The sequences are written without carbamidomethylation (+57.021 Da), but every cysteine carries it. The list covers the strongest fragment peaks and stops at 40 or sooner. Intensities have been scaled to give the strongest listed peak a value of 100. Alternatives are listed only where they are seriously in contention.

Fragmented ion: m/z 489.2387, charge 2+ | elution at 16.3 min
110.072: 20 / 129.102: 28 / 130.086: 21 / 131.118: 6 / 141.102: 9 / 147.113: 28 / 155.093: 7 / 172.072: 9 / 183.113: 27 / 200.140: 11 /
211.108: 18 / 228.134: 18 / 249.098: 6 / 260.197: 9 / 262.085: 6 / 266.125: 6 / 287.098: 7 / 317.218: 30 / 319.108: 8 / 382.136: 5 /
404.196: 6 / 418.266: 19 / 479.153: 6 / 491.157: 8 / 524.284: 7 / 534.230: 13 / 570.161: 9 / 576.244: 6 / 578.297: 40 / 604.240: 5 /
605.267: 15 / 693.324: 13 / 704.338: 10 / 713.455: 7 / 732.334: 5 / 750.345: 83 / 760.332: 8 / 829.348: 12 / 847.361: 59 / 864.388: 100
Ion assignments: y8 (864.39) | y7 (750.35) | y8-NH3 (847.36) | y5 (578.30) | y3 (317.22) | y1-H2O (129.10) | y1 (147.11) | y1-NH3 (130.09) | y4 (418.27) | b2 (228.13) | b2-NH3 (211.11) | y6 (693.32) | a2 (200.14) | y2 (260.20) | NG internal (172.07) | CTG internal (319.11) | NGN[Deamidated] internal (287.10) | CT internal (262.09) | y7-H2O (732.33)
Putative peptide: INGN[Deamidated]CTGIK
Conf.: 99%
Other contenders: nothing close
PTMs: deamidation on N4; Theoretical neutral mass: 976.4648 Da; Matched intensity: 72%; Backbone bonds with an ion: 8 of 8; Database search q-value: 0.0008; Measured neutral mass: 976.463 Da

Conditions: This one is from Homo sapiens. Experimental condition: material: sputum. Digestion enzyme: trypsin. The mass spectrometer was Q Exactive HF.